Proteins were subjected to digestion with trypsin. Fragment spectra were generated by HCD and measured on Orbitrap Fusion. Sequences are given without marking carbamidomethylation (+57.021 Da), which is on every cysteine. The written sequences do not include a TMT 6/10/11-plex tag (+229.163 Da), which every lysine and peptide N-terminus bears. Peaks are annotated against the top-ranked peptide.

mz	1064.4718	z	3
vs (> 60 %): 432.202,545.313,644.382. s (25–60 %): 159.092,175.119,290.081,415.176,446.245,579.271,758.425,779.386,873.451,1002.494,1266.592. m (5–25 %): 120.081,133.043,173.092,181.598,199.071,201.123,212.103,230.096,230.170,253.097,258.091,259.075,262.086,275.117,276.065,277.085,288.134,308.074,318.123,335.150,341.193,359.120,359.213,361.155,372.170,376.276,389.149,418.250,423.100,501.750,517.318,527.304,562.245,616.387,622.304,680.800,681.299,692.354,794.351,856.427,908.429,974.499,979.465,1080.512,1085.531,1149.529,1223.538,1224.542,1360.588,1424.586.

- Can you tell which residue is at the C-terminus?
  Arginine, symbol R.

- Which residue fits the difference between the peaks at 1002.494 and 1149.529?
  Gap of 147.035 observed, consistent with residue mass 147.035 for methionine (M) with oxidation.

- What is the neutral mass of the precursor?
  3190.394 Da; that is (m/z − 1.00728) times 3.

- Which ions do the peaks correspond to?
  - y1 +R, 175.119
- y2 +C, 335.150
- y3 +P, 432.202
- y4 +F, 579.271
- y5 +L, 692.354
- y6 +S, 779.386
- y7 +E, 908.429
- y8 +A, 979.465
- y9 +T, 1080.512
- y10 +W, 1266.592
- b1 +E, 359.213
- b2 +S, 446.245
- b3 +V, 545.313
- b4 +V, 644.382
- b5 +N, 758.425
- b6 +D, 873.451
- b7 +E, 1002.494
- b8 +M[+15.9949], 1149.529
- b10 +CD, 1424.586
- y2-NH3, 318.123
- y3-NH3, 415.176
- y4-NH3, 562.245
- b3-H2O, 527.304
- b6-NH3, 856.427
- b8-CH4SO, 1085.531
- b10-CH4SO, 1360.588
- a2, 418.250
- a3, 517.318
- a4, 616.387
- a7, 974.499
- int(TA), 173.092
- int(SL), 201.123
- int(PC-CO), 230.096
- int(PC), 258.091
- int(EM[+15.9949]-H2O), 259.075
- int(CE-CO), 262.086
- int(CD), 276.065
- int(EM[+15.9949]), 277.085
- int(WT), 288.134
- int(CE), 290.081
- int(M[+15.9949]C), 308.074
- int(NDE), 359.120
- int(CDI), 389.149
- int(M[+15.9949]CD), 423.100
- immonium F, 120.081
- immonium C(cam), 133.043
- immonium W, 159.092
- whole tag, 230.170

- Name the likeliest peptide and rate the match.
  ESVVNDEM[+15.9949]CDICEVWTAESLFPCR (very high, 99%)